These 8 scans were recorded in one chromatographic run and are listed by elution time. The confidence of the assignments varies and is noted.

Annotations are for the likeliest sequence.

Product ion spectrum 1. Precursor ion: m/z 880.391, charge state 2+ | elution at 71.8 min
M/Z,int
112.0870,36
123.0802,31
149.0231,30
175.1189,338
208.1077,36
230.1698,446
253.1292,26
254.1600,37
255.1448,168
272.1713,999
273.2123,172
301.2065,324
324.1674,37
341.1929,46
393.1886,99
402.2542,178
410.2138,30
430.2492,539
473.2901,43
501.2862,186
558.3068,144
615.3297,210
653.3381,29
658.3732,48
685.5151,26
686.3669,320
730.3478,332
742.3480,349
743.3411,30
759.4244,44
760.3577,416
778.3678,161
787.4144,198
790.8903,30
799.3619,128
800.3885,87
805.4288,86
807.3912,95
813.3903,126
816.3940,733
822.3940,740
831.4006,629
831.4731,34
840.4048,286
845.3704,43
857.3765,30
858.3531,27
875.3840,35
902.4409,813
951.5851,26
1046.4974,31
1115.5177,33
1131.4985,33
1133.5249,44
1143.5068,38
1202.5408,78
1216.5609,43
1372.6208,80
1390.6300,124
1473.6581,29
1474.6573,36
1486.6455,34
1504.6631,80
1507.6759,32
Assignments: 175.1189 (y1 +R), 272.1713 (y2 +P), 778.3678 (y8), 301.2065 (b1 +(+229.16)-A), 430.2492 (b2 +E), 501.2862 (b3 +A), 558.3068 (b4 +G), 615.3297 (b5 +G), 686.3669 (b6 +A), 254.1600 (y2-H2O), 255.1448 (y2-NH3), 341.1929 (y3-H2O), 760.3577 (y8-H2O), 875.3840 (y9-H2O), 1115.5177 (b11-H3PO4), 1216.5609 (b12-H3PO4), 1390.6300 (b14-H3PO4), 273.2123 (a1), 402.2542 (a2), 473.2901 (a3), 658.3732 (a6), 831.4006 (parent-H3PO4++), 112.0870 (immonium R-NH3), 230.1698 (whole tag)
Likeliest peptide: (+229.16)-AEAGGAT(+79.97)N(+0.98)GSSTSSPR (80%)

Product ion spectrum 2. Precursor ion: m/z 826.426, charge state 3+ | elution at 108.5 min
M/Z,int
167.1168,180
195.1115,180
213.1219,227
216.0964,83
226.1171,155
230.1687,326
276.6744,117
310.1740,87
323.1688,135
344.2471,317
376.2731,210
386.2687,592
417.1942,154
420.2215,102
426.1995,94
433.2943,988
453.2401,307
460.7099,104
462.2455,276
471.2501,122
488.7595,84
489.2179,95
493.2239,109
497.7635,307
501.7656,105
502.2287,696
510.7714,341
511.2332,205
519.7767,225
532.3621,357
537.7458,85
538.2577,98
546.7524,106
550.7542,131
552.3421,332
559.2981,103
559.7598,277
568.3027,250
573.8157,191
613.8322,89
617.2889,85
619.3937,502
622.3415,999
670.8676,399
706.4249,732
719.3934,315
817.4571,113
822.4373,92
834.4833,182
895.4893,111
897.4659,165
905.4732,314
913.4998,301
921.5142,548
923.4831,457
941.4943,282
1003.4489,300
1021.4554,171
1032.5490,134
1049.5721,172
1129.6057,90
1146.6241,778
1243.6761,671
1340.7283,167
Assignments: 376.2731 (y1 +K(+229.16)), 433.2943 (y2 +G), 532.3621 (y3 +V), 619.3937 (y4 +S), 706.4249 (y5 +S), 834.4833 (y6 +Q), 921.5142 (y7 +S), 1049.5721 (y8 +Q), 1146.6241 (y9 +P), 573.8157 (y9++), 1243.6761 (y10 +P), 622.3415 (y10++), 1340.7283 (y11 +P), 670.8676 (y11++), 719.3934 (y12++ +P), 386.2687 (b1 +(+229.16)-R), 426.1995 (b6++), 617.2889 (b10++), 817.4571 (y6-NH3), 1032.5490 (y8-NH3), 1129.6057 (y9-NH3), 613.8322 (y10-NH3++), 552.3421 (b3-H3PO4), 276.6744 (b3-H3PO4++), 417.1942 (b6-H2O++), 460.7099 (b7-H2O++), 941.4943 (b8-H3PO4), 1021.4554 (b8-H2O), 471.2501 (b8-H3PO4++), 511.2332 (b8-H2O++), 519.7767 (b9-H3PO4++), 559.7598 (b9-H2O++), 568.3027 (b10-H3PO4++), 167.1168 (internal PP-CO), 195.1115 (internal PP), 216.0964 (internal QS), 226.1171 (internal PQ), 323.1688 (internal PPQ), 420.2215 (internal PPPQ), 538.2577 (internal PPQSQ), 230.1687 (whole tag)
Likeliest peptide: (+229.16)-RPS(+79.97)GSGSTPPPPQSQSSVGK(+229.16) selected as M+1 (80%); alternatively (+229.16)-RPSGS(+79.97)GSTPPPPQSQSSVGK(+229.16) selected as M+1 (10%)
Too few site-determining ions to place the modification firmly.

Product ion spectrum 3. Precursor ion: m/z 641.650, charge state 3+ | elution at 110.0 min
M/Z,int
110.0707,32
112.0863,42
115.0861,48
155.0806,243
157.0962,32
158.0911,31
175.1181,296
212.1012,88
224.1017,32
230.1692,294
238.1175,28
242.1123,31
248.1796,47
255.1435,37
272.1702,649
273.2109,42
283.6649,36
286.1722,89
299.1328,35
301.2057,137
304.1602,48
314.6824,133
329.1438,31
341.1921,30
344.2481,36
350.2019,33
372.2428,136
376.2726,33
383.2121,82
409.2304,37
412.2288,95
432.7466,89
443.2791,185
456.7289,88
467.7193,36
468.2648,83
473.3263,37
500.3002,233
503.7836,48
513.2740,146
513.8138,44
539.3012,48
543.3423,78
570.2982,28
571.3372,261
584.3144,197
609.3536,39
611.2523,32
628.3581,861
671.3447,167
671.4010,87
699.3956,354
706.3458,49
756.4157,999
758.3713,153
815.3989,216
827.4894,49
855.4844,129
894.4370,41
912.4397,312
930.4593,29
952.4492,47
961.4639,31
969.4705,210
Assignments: 175.1181 (y1 +R), 272.1702 (y2 +P), 611.2523 (y5 +TAS(+79.97)), 301.2057 (b1 +(+229.16)-A), 372.2428 (b2 +A), 443.2791 (b3 +A), 500.3002 (b4 +G), 571.3372 (b5 +A), 628.3581 (b6 +G), 699.3956 (b7 +A), 756.4157 (b8 +G), 855.4844 (b9 +V), 158.0911 (y1-NH3), 255.1435 (y2-NH3), 341.1921 (y3-H3PO4), 412.2288 (y4-H3PO4), 513.2740 (y5-H3PO4), 584.3144 (y6-H3PO4), 671.3447 (y7-H3PO4), 758.3713 (y8-H3PO4), 815.3989 (y9-H3PO4), 456.7289 (y10-H3PO4++), 969.4705 (y11-H3PO4), 273.2109 (a1), 344.2481 (a2), 543.3423 (a5), 671.4010 (a7), 827.4894 (a9), 961.4639 (parent++), 155.0806 (internal GP), 157.0962 (internal GV), 212.1012 (internal GPG), 224.1017 (internal PGS-H2O), 242.1123 (internal PGS), 299.1328 (internal GPGS), 329.1438 (internal PGSS), 112.0863 (immonium R-NH3), 230.1692 (whole tag)
Likeliest peptide: (+229.16)-AAAGAGAGVGPGSSATAS(+79.97)PR selected as M+1 (99%)

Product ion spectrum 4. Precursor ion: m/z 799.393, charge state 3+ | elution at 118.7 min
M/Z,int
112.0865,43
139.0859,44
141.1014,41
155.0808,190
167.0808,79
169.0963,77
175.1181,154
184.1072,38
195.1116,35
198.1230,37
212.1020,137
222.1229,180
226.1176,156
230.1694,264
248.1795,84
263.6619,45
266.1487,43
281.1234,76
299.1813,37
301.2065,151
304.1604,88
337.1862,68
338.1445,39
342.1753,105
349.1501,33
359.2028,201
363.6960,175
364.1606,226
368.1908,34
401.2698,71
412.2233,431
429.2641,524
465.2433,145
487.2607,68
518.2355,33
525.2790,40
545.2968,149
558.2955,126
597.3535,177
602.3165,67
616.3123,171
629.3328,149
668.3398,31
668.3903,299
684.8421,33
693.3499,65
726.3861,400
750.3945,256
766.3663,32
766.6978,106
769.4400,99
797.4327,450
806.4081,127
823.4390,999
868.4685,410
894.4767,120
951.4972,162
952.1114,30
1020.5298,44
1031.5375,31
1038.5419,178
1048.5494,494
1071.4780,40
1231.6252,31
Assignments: 175.1181 (y1 +R), 359.2028 (y3 +PS), 487.2607 (y4 +Q), 558.2955 (y5 +A), 629.3328 (y6 +A), 726.3861 (y7 +P), 363.6960 (y7++), 823.4390 (y8 +P), 412.2233 (y8++), 894.4767 (y9 +A), 951.4972 (y10 +G), 1048.5494 (y11 +P), 301.2065 (b1 +(+229.16)-A), 429.2641 (b2 +Q), 597.3535 (b4 +PA), 668.3903 (b5 +A), 797.4327 (b6 +E), 868.4685 (b7 +A), 342.1753 (y3-NH3), 806.4081 (y8-NH3), 1038.5419 (b9-H3PO4), 401.2698 (a2), 769.4400 (a6), 141.1014 (internal PA-CO), 155.0808 (internal PG), 169.0963 (internal PA), 184.1072 (internal PN-CO), 195.1116 (internal PP), 198.1230 (internal QP-CO), 212.1020 (internal PN), 226.1176 (internal QP), 266.1487 (internal APP), 337.1862 (internal APPA), 368.1908 (internal QPAA), 465.2433 (internal PPAAQ), 112.0865 (immonium R-NH3), 230.1694 (whole tag)
Likeliest peptide: (+229.16)-AQPAAEATS(+79.97)PNPGAPPAAQPSR selected as M+1 (90%); alternatively (+229.16)-AQPAAEAT(+79.97)SPNPGAPPAAQPSR selected as M+1 (5%)
Too few site-determining ions to place the modification firmly.

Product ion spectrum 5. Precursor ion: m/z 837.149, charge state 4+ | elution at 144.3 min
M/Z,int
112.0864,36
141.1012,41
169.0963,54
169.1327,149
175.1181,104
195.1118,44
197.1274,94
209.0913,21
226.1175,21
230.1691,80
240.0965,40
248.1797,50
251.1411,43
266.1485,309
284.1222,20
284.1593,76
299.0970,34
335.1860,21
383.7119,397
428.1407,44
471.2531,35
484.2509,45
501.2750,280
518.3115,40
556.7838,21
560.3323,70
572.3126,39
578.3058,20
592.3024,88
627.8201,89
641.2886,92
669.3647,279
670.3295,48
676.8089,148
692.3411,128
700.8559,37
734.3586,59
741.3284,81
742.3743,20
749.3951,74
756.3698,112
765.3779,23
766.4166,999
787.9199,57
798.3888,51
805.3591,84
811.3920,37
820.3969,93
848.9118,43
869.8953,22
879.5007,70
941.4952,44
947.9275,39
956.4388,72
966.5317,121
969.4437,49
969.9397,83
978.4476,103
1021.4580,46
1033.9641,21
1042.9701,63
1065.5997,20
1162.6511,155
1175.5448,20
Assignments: 175.1181 (y1 +R), 501.2750 (y5), 251.1411 (y5++), 572.3126 (y6 +A), 669.3647 (y7 +P), 335.1860 (y7++), 766.4166 (y8 +P), 383.7119 (y8++), 879.5007 (y9 +L), 966.5317 (y10 +S), 1065.5997 (y11 +V), 1162.6511 (y12 +P), 560.3323 (b3 +(+229.16)-SSR), 641.2886 (b11++), 676.8089 (b12++ +A), 741.3284 (b13++ +E), 805.3591 (b14++ +Q), 484.2509 (y5-NH3), 749.3951 (y8-NH3), 941.4952 (b7-H3PO4), 1021.4580 (b7-H2O), 471.2531 (b7-H3PO4++), 556.7838 (b10-H3PO4++), 592.3024 (b11-H3PO4++), 627.8201 (b12-H3PO4++), 692.3411 (b13-H3PO4++), 756.3698 (b14-H3PO4++), 820.3969 (b15-H3PO4++), 848.9118 (b16-H3PO4++), 978.4476 (b19-H3PO4++), 1042.9701 (b20-H3PO4++), 141.1012 (internal PA-CO), 169.0963 (internal PA), 169.1327 (internal PV-CO), 195.1118 (internal PP), 197.1274 (internal PV), 226.1175 (internal APG), 266.1485 (internal PPA), 284.1593 (internal PVS), 112.0864 (immonium R-NH3), 230.1691 (whole tag)
Likeliest peptide: (+229.16)-SSRPNTS(+79.97)GGGAAEQQGSGDEPVSLPPAPGATR selected as M+1 (55%); alternatively (+229.16)-SSRPNT(+79.97)SGGGAAEQQGSGDEPVSLPPAPGATR selected as M+1 (35%)
Too few site-determining ions to place the modification firmly.

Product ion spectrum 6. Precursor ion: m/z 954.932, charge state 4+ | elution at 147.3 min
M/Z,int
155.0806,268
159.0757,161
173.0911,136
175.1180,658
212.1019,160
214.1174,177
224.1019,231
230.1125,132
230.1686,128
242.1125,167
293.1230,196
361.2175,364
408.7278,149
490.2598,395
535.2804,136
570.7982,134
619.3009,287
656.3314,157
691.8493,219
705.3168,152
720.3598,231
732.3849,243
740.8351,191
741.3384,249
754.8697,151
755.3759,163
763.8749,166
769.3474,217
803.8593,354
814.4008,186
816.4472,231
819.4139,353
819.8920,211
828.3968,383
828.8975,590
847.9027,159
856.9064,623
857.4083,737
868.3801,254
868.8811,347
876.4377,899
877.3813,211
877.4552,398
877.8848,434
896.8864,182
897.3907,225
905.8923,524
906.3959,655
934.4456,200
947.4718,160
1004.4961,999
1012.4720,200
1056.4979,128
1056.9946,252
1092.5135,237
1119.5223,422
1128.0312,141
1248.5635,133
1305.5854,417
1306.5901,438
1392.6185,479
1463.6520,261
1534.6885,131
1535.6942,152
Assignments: 175.1180 (y1 +R), 361.2175 (y3 +SV), 490.2598 (y4 +E), 619.3009 (y5 +E), 732.3849 (y6 +L), 819.4139 (y7 +S), 876.4377 (y8 +G), 947.4718 (y9 +A), 1004.4961 (y10 +G), 1119.5223 (y11 +D), 1248.5635 (y12 +E), 1305.5854 (y13 +G), 1392.6185 (y14 +S), 1463.6520 (y15 +A), 1534.6885 (y16 +A), 816.4472 (b6), 408.7278 (b6++), 705.3168 (b13++), 740.8351 (b14++ +A), 769.3474 (b15++ +G), 877.3813 (b17++ +SE), 905.8923 (b18++ +G), 535.2804 (b9-H3PO4++), 570.7982 (b10-H3PO4++), 656.3314 (b13-H3PO4++), 691.8493 (b14-H3PO4++), 720.3598 (b15-H3PO4++), 763.8749 (b16-H3PO4++), 803.8593 (b16-H2O++), 828.3968 (b17-H3PO4++), 868.3801 (b17-H2O++), 856.9064 (b18-H3PO4++), 896.8864 (b18-H2O++), 1056.4979 (b23-H3PO4++), 155.0806 (internal GP), 159.0757 (internal TG), 212.1019 (internal GPG), 214.1174 (internal AAA), 224.1019 (internal PGS-H2O), 230.1125 (internal SAA), 242.1125 (internal PGS), 230.1686 (whole tag), 741.3384 (b14++ iso1), 828.8975 (b17-H3PO4++ iso1), 857.4083 (b18-H3PO4++ iso1), 868.8811 (b17-H2O++ iso1), 877.8848 (b17++ iso1), 897.3907 (b18-H2O++ iso1), 906.3959 (b18++ iso1), 1056.9946 (b23-H3PO4++ iso1), 1306.5901 (y13 iso1), 1535.6942 (y16 iso1)
Likeliest peptide: (+229.16)-GTGSQRPSS(+79.97)AGGGAGSEGPGSSAAAASGEDGAGSLEESVR selected as M+2 (50%); alternatively (+229.16)-GTGSQRPS(+79.97)SAGGGAGSEGPGSSAAAASGEDGAGSLEESVR selected as M+2 (45%)
Too few site-determining ions to place the modification firmly.

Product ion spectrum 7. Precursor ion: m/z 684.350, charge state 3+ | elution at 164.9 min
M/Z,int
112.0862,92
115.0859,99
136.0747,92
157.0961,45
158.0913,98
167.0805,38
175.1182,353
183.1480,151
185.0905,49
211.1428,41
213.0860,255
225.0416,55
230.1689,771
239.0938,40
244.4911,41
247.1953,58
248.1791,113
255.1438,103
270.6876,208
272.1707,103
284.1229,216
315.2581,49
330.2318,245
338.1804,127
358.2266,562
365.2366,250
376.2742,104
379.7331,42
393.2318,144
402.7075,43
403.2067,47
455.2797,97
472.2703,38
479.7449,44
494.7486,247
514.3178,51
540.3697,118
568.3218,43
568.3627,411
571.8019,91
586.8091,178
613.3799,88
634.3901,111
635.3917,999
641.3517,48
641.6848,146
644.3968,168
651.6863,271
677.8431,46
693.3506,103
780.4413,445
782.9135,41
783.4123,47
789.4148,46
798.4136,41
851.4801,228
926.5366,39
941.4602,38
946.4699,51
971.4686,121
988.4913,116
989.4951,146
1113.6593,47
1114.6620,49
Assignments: 175.1182 (y1 +R), 338.1804 (y2 +Y), 358.2266 (b1 +(+229.16)-Q), 455.2797 (b2 +P), 568.3627 (b3 +I), 780.4413 (b5 +PD), 851.4801 (b6 +A), 158.0913 (y1-NH3), 402.7075 (y7-H3PO4++), 988.4913 (y9-H3PO4), 494.7486 (y9-H3PO4++), 586.8091 (y11-H3PO4++), 330.2318 (a1), 540.3697 (a3), 284.1229 (internal PDA), 112.0862 (immonium R-NH3), 136.0747 (immonium Y), 230.1689 (whole tag), 403.2067 (y7-H3PO4++ iso1), 989.4951 (y9-H3PO4 iso1)
Likeliest peptide: (+229.16)-QPIPDALPSPGRS(+79.97)SYR selected as M+1 (45%); alternatively (+229.16)-QPIPDALPSPGRSS(+79.97)YR selected as M+1 (45%); alternatively (+229.16)-QPIPDALPS(+79.97)PGRSSYR selected as M+1 (5%)
Too few site-determining ions to place the modification firmly.

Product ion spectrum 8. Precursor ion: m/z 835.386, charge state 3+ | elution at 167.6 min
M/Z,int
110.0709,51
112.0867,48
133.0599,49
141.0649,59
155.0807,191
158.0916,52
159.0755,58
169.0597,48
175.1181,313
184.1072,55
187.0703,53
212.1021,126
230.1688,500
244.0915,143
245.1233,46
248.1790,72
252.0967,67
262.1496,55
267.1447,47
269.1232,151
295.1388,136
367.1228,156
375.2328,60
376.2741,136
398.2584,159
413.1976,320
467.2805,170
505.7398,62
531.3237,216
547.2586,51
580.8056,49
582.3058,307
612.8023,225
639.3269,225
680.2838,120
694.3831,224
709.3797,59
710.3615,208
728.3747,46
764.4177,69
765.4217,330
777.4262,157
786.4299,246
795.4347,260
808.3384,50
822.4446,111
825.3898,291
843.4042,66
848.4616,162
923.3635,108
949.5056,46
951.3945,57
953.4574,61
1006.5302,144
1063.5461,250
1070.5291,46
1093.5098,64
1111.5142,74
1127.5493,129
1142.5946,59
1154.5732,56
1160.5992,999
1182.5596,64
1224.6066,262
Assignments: 175.1181 (y1 +R), 262.1496 (y2 +S), 375.2328 (y3 +L), 531.3237 (y5 +GV), 694.3831 (y6 +Y), 765.4217 (y7 +A), 1070.5291 (y10 +GTM(+15.99)), 1127.5493 (y11 +G), 1224.6066 (y12 +P), 612.8023 (y12++), 398.2584 (b2 +(+229.16)-PA), 680.2838 (b4 +S(+79.97)N(+0.98)), 808.3384 (b6 +GA), 923.3635 (b7 +D), 158.0916 (y1-NH3), 245.1233 (y2-NH3), 848.4616 (y8-CH4SO), 949.5056 (y9-CH4SO), 1006.5302 (y10-CH4SO), 1063.5461 (y11-CH4SO), 1160.5992 (y12-CH4SO), 580.8056 (y12-CH4SO++), 467.2805 (b3-H3PO4), 582.3058 (b4-H3PO4), 639.3269 (b5-H3PO4), 710.3615 (b6-H3PO4), 825.3898 (b7-H3PO4), 953.4574 (b8-H3PO4), 1111.5142 (b10-H3PO4), 1182.5596 (b11-H3PO4), 141.0649 (internal GT-H2O), 155.0807 (internal PG), 159.0755 (internal GT), 187.0703 (internal AD), 212.1021 (internal PGG), 244.0915 (internal DQ), 112.0867 (immonium R-NH3), 230.1688 (whole tag)
Likeliest peptide: (+229.16)-PAS(+79.97)N(+0.98)GADQGTAPGGTM(+15.99)AYGVLSR (90%)

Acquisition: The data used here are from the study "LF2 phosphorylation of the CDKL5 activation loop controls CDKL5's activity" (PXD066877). Source organism: Chlamydomonas reinhardtii. Conditions of this sample: method: TMT 6-plex, Q Exactive Plus. Digestion enzyme: trypsin. The method of fragmentation was HCD.